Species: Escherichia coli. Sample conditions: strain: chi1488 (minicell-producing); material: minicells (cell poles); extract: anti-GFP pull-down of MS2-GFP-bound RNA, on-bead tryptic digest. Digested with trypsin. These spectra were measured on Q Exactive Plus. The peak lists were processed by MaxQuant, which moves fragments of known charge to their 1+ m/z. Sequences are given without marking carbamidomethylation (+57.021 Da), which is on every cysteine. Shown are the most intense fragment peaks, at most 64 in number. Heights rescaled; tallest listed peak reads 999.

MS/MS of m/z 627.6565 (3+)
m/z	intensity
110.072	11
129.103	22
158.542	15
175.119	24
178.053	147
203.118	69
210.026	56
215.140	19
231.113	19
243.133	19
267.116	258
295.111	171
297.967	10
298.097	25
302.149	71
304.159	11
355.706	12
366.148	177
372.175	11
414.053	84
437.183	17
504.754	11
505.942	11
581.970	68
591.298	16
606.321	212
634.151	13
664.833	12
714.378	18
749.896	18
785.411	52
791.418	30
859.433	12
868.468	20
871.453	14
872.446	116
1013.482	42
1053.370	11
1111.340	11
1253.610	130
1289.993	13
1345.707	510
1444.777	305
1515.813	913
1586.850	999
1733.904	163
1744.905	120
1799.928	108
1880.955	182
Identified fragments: immonium H 110.072, y1 175.119, internal EL-CO 215.140, b2-CH4SO 231.113, internal EL 243.133, a2 267.116, b2 295.111, b3-CH4SO 302.149, y2 304.159, y5++ 355.706, b3 366.148, b4 437.183, y13+++ 505.942, precursor-CH4SO+++ 606.321, y12-NH3++ 714.378, y13-NH3++ 749.896, y14-NH3++ 785.411, y11 1345.707, y12 1444.777, y13 1515.813, y14 1586.850, y15 1733.904, precursor 1880.955
Ranking:
  M[+15.9949]FAAVGNHVVELHRER (prob. 99%)
Formula: C81H129N27O23S
Bond coverage: 8 of 15
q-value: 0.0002
Protein's organism: Escherichia coli
Order not shown by the fragments: G6-E11, L12-R14